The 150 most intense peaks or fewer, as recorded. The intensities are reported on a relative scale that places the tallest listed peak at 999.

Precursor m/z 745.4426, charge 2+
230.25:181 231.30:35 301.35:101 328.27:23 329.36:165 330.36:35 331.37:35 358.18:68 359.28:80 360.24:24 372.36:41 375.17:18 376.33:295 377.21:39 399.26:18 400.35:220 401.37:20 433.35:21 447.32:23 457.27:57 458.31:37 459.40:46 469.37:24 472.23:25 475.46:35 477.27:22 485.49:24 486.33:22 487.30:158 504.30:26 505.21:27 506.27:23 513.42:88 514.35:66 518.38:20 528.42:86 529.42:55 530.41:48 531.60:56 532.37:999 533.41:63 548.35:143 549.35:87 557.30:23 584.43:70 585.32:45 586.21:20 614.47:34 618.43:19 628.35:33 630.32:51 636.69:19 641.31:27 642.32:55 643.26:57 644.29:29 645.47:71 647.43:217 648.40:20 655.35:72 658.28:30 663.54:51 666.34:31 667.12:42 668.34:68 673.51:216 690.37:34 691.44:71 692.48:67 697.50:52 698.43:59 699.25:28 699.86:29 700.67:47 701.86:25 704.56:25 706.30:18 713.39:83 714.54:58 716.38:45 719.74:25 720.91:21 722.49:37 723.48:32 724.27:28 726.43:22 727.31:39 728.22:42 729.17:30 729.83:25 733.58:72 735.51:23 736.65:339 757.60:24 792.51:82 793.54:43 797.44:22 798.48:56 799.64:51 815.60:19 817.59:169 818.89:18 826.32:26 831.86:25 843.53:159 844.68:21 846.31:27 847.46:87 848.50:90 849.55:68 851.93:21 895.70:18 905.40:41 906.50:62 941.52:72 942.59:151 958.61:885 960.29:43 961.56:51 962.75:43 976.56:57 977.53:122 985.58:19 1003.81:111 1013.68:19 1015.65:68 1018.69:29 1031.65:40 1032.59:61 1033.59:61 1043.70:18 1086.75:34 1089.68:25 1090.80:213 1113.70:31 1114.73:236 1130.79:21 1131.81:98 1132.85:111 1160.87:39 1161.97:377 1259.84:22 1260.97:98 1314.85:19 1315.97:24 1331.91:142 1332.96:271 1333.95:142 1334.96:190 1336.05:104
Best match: [+229.1629]-VASWAVDGVK[+229.1629] - confident
Mods: a TMT 6/10/11-plex tag on the N-terminus and a TMT 6/10/11-plex tag on K10
Elemental formula: C63[13C]8H114N14[15N]2O18
Precursor mass error: +0.0 ppm
Bond coverage: 8 of 9
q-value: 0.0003
Taxon: Paratrimastix pyriformis
Order not shown by the fragments: A5-V6
Explained peaks: 376.33 y1; 475.46 y2; 532.37 y3; 647.43 y4; 817.59 y6; 1003.81 y7; 1090.80 y8; 1161.97 y9; 329.36 b1; 400.35 b2; 487.30 b3; 673.51 b4; 843.53 b6; 958.61 b7; 1015.65 b8; 1114.73 b9; 469.37 b3-H2O; 301.35 a1; 372.36 a2; 459.40 a3; 645.47 a4; 736.65 precursor-H2O++; 377.21 y1 13C; 401.37 b2 13C; 533.41 y3 13C; 648.40 y4 13C; 844.68 b6 13C

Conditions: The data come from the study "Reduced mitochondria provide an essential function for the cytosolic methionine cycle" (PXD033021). Origin (species): Paratrimastix pyriformis. Conditions of this sample: material: cells; tmt channels: differential centrifugation subcellular fractions (LOPIT). Digestion protease: trypsin. Instrument and fragmentation method: Orbitrap Fusion, CID. Fragment masses are of low resolution, good to about 0.5 m/z.